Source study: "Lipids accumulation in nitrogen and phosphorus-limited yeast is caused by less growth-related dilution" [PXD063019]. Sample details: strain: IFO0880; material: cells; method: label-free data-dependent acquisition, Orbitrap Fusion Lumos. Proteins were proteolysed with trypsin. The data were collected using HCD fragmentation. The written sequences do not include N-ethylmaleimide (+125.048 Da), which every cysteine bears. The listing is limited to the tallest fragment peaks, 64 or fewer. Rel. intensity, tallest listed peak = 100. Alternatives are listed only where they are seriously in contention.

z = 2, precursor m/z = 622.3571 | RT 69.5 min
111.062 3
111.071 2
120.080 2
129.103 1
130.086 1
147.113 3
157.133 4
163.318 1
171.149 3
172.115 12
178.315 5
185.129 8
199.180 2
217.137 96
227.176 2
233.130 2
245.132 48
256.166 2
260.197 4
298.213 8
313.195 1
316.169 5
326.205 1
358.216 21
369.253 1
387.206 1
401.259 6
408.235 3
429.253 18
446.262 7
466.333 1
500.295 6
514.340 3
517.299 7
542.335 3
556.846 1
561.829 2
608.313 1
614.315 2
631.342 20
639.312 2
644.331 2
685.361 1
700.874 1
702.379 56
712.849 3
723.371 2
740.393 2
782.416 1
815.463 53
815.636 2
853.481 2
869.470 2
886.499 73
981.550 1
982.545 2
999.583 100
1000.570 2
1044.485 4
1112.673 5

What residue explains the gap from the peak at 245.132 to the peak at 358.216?
It works out to 113.084, which fits leucine or isoleucine (L/I) (residue mass 113.084).

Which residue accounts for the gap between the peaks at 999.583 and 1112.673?
Gap 113.090: leucine or isoleucine (L/I), residue mass 113.084.

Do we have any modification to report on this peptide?
None to report.

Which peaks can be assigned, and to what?
999.583 y10; 217.137 a2; 886.499 y9; 702.379 y7; 815.463 y8; 245.132 b2; 358.216 b3; 631.342 y6; 429.253 b4; 298.213 internal-ILA; 185.129 internal-LA; 446.262 y4; 517.299 y5; 500.295 y10++; 401.259 a4; 1112.673 y11; 157.133 internal-LA-CO; 260.197 y2; 542.335 b5; 408.235 y8++; 147.113 y1; 514.340 a5; 614.315 y6-NH3; 227.176 internal-IL; 869.470 y9-NH3; 256.166 internal-ALA; 199.180 internal-IL-CO; 129.103 y1-H2O; 369.253 internal-LALA; 130.086 y1-NH3

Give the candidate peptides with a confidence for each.
MILALANAGELK (99%)

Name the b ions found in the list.
b2, b3, b4 and b5.

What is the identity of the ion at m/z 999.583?
The ion y10 gives the peak at m/z 999.583; it corresponds to the last 10 residues (LALANAGELK), charge 1+.

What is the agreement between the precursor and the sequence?
The mass error is -0.8 ppm, as the calculated m/z is 622.3576.

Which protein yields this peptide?
RHTO0S08e02872g1_1 (RHTO0S_08e02872g, A0A061B196, Rhodotorula toruloides), residues 1248 to 1259; the same sequence is also encoded elsewhere (other genes: 3).